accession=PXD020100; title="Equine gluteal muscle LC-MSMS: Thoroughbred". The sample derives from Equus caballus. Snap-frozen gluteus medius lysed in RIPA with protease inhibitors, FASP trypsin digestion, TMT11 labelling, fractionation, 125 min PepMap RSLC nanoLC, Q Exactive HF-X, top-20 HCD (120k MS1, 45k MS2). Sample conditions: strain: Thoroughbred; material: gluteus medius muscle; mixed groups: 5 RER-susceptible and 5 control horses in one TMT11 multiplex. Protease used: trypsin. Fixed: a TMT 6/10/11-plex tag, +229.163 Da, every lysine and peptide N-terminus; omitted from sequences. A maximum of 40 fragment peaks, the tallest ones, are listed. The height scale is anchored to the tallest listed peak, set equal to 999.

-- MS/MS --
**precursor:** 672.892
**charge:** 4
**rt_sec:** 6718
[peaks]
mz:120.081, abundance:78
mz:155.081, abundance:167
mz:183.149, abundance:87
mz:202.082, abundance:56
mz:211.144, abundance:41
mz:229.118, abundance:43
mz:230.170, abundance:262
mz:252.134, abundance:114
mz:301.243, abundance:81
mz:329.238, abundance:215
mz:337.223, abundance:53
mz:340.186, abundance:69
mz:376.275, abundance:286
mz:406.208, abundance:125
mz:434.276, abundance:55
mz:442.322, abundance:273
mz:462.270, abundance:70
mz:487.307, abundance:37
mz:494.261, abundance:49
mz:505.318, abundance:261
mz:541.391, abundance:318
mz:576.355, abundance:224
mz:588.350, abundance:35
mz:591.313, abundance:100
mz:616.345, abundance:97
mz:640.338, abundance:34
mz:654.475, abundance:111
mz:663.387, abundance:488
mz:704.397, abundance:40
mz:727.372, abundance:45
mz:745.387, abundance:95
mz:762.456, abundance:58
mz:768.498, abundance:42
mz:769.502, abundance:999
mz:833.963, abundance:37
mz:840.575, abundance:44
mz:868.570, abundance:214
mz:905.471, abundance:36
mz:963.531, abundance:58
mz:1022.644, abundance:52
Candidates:
1) VIVLDVPGPPGPIEISNVSAEK, 99%
Share of listed intensity explained: 89%
Cleavages seen: 13 of 21
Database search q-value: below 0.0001
Protein's organism: Equus caballus
What each peak is:
- 155.081: internal PG
- 183.149: internal PI-28
- 202.082: internal SN
- 211.144: internal PI
- 229.118: internal LD
- 230.170: tag ion
- 252.134: internal PGP
- 301.243: a1
- 329.238: b1
- 340.186: internal PIE
- 376.275: y1
- 406.208: internal PGPPG
- 442.322: b2
- 462.270: internal PPGPI
- 487.307: y2-18
- 494.261: internal PGPIE
- 505.318: y2
- 541.391: b3
- 576.355: y3
- 591.313: internal PPGPIE
- 654.475: b4
- 663.387: y4
- 762.456: y5
- 769.502: b5
- 833.963: y14(2+)
- 840.575: a6
- 868.570: b6
- 963.531: y7
- 1022.644: b8